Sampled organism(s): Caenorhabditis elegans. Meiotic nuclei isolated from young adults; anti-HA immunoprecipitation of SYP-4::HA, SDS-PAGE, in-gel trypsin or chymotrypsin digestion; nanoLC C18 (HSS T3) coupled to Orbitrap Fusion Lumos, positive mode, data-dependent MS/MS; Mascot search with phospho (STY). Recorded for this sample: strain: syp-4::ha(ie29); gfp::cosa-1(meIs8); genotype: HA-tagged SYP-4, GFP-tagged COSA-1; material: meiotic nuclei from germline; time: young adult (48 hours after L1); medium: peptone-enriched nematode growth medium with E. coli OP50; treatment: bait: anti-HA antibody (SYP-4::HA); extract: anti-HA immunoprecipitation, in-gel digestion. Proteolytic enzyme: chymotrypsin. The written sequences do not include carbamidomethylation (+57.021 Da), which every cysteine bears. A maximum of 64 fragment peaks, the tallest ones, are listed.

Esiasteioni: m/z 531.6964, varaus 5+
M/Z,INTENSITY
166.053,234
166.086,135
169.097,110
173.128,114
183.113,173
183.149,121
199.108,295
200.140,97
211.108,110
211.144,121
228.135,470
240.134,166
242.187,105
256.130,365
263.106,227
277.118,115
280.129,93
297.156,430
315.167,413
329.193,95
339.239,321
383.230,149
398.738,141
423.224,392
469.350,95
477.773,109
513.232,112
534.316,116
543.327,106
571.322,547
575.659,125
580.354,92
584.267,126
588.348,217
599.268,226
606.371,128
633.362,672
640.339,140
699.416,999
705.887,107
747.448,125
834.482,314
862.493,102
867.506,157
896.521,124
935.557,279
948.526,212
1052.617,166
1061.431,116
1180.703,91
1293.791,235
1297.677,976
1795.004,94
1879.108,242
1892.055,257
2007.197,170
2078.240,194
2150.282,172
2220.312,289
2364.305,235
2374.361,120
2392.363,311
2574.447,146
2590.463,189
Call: TARLEKPASLDDIKKVIKAAADGPM[+15.9949]
Posterior probability: 0.99
Modifications: oxidation on M25
Molecular formula: C115H200N32O37S
Explained intensity: 52%
Backbone bonds with an ion: 15 of 24
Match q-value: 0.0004
Peptide ends: one end was not made by the enzyme
Interpreted peaks:
mz,ion
166.053,y1
199.108,y2-CH4SO
256.130,y3-CH4SO
263.106,y2
329.193,b3
398.738,b7^2
469.350,internal IKKV
477.773,b9^2
513.232,y6-CH4SO
534.316,b10^2
543.327,a5
571.322,b5
584.267,y7-CH4SO
599.268,internal PASLDD
640.339,b12-H2O^2
699.416,b6
705.887,b13^2
867.506,b8
1052.617,y11-CH4SO
1180.703,y12-CH4SO
1293.791,y13-CH4SO
1297.677,b12
1795.004,y18-CH4SO
1879.108,b17
1892.055,y19-CH4SO
2007.197,b18
2078.240,b19
2220.312,b21
2374.361,b23-H2O
2392.363,b23